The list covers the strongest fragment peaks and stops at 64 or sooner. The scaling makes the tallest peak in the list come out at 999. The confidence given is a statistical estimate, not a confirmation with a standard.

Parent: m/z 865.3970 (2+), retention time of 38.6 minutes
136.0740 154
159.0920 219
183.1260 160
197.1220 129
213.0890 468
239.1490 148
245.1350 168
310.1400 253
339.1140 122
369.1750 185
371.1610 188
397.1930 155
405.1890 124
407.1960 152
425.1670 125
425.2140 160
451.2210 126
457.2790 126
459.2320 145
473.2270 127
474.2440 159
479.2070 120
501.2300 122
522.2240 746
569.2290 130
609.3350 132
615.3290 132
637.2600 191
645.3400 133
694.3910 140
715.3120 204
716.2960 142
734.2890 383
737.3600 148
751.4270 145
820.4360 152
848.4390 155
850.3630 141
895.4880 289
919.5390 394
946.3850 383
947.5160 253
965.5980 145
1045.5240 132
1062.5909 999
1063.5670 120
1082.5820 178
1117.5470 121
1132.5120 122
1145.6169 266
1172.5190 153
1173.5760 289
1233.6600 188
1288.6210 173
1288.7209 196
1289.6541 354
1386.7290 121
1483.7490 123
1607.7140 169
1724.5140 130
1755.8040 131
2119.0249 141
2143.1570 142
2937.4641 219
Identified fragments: 405.19 = y4+; 213.09 = b2+ +PD; 310.14 = b3+ +P; 425.17 = b4+ +D; 522.22 = b5+ +P; 1288.62 = y13-NH3+
Candidate sequences:
1. PDPDPVPSPDPNPVSCP (0.90)
Modifications: none; Chemical formula: C75H112N18O27S; Bond coverage: 5 of 16; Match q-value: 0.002; Neutral mass: 1728.779 Da

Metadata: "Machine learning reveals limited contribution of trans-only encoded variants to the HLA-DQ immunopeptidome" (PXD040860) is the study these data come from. The sample material stems from Homo sapiens. Sample conditions: run type: fraction series; strain: IHW09043; material: HLA-homozygous B lymphoblastoid cells; medium: RPMI with 15% fetal bovine serum and sodium pyruvate; extract: HLA-DQ-bound peptides (SPVL3 antibody affinity eluate); fraction: RP-HPLC fraction 24. Sample preparation did not include digestion with a protease. Measurements were performed with TripleTOF 5600 as the instrument.